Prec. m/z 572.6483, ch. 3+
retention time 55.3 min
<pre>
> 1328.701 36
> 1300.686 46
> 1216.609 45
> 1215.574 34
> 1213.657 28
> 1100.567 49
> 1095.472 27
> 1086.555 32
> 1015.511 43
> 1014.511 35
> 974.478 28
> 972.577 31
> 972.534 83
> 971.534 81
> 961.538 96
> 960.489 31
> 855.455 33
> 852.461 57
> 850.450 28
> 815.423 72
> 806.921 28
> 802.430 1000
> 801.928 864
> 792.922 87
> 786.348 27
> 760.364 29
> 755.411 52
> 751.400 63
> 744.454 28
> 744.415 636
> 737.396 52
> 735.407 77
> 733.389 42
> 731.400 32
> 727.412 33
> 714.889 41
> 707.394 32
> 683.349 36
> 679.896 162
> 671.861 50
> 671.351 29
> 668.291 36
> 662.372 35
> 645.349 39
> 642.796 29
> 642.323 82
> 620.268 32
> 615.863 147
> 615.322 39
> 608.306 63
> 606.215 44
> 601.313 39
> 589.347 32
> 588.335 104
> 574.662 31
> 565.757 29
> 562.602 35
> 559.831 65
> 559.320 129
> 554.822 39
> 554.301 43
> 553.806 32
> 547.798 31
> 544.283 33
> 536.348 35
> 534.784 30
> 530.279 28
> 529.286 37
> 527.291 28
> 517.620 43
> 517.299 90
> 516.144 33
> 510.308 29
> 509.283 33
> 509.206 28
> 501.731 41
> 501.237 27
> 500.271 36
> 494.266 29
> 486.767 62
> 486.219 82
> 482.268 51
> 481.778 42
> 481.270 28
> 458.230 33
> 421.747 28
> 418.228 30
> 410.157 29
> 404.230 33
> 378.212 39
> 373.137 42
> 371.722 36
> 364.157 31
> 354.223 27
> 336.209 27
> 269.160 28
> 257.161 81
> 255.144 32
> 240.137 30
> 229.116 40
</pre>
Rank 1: IDEQLRPLYAELQK [moderate]; else IDEQIRPLYAELQK [very low]
Precursor neutral mass: 1714.923 Da
Peak identities, taking the likeliest candidate: 229.116 b2; 257.161 y2-H2O; 373.137 int(DEQ); 378.212 b6++; 481.270 y8++; 486.219 b4; 500.271 y4-NH3; 517.299 y4; 527.291 int(EQLR); 559.320 y9++; 588.335 y5; 615.863 y10++; 679.896 y11++; 727.412 a6; 733.389 y6-H2O; 735.407 y12-H2O++; 737.396 b6-H2O; 744.415 y12++; 751.400 y6; 755.411 b6; 792.922 y13-H2O++; 801.928 y13++; 802.430 y13++ 13C; 852.461 b7; 961.538 y8; 1300.686 a11; 1328.701 b11

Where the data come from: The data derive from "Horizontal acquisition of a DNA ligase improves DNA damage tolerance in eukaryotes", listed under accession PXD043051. In terms of species, the sample is from Adineta vaga. Sample conditions: material: whole animal soluble protein extract. Protease used: trypsin. The peptides were measured on timsTOF Pro.